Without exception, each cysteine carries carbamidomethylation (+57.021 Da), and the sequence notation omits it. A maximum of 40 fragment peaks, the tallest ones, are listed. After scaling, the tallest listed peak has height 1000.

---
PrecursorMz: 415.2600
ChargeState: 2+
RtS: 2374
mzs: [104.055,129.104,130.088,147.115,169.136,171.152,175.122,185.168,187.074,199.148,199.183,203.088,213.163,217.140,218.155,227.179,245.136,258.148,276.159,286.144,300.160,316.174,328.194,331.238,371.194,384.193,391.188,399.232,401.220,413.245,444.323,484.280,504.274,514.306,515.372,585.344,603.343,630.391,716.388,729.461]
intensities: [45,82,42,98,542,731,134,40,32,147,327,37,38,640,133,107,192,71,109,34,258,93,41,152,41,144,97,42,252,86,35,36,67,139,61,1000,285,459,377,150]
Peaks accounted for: 147.115 y(1) +K; 276.159 y(2) +E; 391.188 y(3) +D; 504.274 y(4) +I; 603.343 y(5) +V; 227.179 b(2) +II; 129.104 y(1)-H2O; 130.088 y(1)-NH3; 258.148 y(2)-H2O; 199.183 a(2)
Proposed sequence: IIVIDEK (99%)
Calculated monoisotopic mass: 828.4957 Da; Backbone bonds with an ion: 5 of 6; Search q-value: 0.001; Neutral mass: 828.505 Da
Probably mixed in: VVDALIAK [z=2] - 199.148 b(2); 218.155 y(2); 331.238 y(3); 444.323 y(4); 630.391 y(6); 729.461 y(7)

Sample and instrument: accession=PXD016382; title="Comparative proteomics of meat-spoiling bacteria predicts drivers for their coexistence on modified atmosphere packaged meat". Recorded for this sample: material: bacterial cells; medium: meat simulation medium; time: exponential growth phase. The proteins were cleaved with trypsin. The peptide ions were fragmented by HCD; the mass spectrometer was Q Exactive HF-X.